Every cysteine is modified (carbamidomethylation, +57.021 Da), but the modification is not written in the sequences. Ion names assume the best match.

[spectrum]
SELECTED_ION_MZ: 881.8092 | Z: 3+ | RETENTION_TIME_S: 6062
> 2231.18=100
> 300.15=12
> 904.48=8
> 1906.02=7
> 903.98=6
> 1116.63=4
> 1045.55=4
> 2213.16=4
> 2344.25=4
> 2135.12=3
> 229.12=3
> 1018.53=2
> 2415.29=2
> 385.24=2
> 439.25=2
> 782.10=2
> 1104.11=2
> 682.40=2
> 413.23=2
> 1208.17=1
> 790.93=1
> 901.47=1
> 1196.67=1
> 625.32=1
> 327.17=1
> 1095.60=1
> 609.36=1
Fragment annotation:
229.12,b2
300.15,b3
385.24,a4
413.23,b4
439.25,internal-LPVE
609.36,b6
682.40,y6
790.93,y14++
903.98,y16++
904.48,y16++ M+1
1045.55,y9
1208.17,y22++
1906.02,y17
2213.16,y20-H2O
2231.18,y20
2344.25,y21
2415.29,y22
Rank 1: VEALPVEVPEHIATLSFETHAVVR (probable, 90%)
Formula: C120H191N31O36

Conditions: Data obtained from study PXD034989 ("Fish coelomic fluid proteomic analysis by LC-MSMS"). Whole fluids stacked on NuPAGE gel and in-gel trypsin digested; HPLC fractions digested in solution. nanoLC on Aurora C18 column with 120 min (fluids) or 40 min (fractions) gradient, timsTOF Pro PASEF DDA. Proteolysis: trypsin. Note that the instrument was timsTOF Pro.